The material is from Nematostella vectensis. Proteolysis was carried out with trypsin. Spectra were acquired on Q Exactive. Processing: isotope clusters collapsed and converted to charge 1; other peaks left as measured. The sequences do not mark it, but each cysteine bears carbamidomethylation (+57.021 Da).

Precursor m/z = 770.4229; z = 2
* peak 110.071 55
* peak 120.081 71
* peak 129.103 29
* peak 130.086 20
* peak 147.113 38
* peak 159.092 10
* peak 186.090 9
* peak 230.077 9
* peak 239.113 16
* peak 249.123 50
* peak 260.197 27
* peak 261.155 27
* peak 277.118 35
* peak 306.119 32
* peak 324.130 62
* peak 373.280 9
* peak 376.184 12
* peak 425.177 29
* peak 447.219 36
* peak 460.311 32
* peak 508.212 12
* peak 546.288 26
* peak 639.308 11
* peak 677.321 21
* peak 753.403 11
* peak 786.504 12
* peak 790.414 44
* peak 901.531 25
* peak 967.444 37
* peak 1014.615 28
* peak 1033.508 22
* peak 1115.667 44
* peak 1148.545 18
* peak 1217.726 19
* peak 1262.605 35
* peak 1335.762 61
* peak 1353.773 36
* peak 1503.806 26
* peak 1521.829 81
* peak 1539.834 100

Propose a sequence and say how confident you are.
GEHTTLDNVISLIK (very high)

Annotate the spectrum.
{"1539.834": "parent", "324.130": "b3", "1335.762": "y12-H2O", "110.071": "imm(H)", "1115.667": "y10", "147.113": "y1", "967.444": "b9", "1353.773": "y12", "306.119": "b3-H2O", "460.311": "y4", "425.177": "b4", "129.103": "y1-H2O", "1014.615": "y9", "260.197": "y2", "901.531": "y8", "130.086": "y1-NH3", "239.113": "int HT", "508.212": "b5-H2O", "786.504": "y7", "639.308": "b6", "230.077": "int DN", "373.280": "y3"}

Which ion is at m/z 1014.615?
m/z 1014.615 corresponds to y9, i.e. the last 9 residues (LDNVISLIK), charge 1+.

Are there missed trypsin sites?
No missed cleavages.